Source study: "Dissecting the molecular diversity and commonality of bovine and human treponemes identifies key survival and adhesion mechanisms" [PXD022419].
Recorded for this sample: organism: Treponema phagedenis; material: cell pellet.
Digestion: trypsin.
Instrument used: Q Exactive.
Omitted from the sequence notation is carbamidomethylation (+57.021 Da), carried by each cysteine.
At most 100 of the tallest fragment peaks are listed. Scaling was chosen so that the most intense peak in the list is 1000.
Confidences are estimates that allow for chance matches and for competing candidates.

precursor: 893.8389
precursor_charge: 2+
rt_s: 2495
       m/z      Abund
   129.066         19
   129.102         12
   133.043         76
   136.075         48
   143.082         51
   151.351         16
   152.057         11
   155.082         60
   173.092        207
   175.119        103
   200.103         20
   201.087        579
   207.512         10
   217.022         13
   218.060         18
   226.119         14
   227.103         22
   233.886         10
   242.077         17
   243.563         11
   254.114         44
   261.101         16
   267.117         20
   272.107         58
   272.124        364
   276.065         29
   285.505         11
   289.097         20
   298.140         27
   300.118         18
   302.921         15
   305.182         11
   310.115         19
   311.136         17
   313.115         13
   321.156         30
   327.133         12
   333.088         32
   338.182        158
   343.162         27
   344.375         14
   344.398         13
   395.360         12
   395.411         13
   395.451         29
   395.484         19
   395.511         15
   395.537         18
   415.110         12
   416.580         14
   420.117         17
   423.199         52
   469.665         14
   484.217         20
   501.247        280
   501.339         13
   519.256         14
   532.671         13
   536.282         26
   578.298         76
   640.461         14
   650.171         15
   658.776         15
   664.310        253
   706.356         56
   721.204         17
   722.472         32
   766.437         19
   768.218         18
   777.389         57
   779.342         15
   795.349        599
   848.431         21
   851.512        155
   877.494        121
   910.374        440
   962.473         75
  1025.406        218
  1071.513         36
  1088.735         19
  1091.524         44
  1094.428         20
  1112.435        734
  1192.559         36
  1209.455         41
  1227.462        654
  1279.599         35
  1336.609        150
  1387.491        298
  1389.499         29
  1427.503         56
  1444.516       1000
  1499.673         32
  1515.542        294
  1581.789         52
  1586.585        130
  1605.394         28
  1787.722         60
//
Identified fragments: 1444.516 [y11]; 1112.435 [y8]; 1227.462 [y9]; 795.349 [y5]; 201.087 [b2]; 910.374 [y6]; 272.124 [b3]; 1387.491 [y10]; 1515.542 [y12]; 501.247 [y3]; 664.310 [y4]; 1025.406 [y7]; 173.092 [a2]; 338.182 [y2]; 1586.585 [y13]; 175.119 [y1]; 133.043 [immonium C(cam)]; 1427.503 [y11-NH3]; 143.082 [AA internal]; 136.075 [immonium Y]; 254.114 [b3-H2O]; 1209.455 [y9-H2O]; 333.088 [GCD internal]; 321.156 [y2-NH3]; 276.065 [CD internal]; 343.162 [b4]; 289.097 [AGC internal]; 1094.428 [y8-H2O]; 200.103 [AAG internal]; 484.217 [y3-NH3]; 129.066 [AG internal]; 218.060 [GC internal]; 420.117 [GCDS internal]; 327.133 [YY internal]
Peptide candidates:
1. AEAAGCDSDDMYYYR: 0.99
Elemental formula: C74H103N19O29S2
Precursor error: +1.2 ppm
Bonds covered: 13 of 14
From protein: TPR repeat-containing protein TP_0095 (FUT82_03915, A0A0B7GRR9)
Measured neutral mass: 1785.663 Da
Stretches of unproven order: A1-E2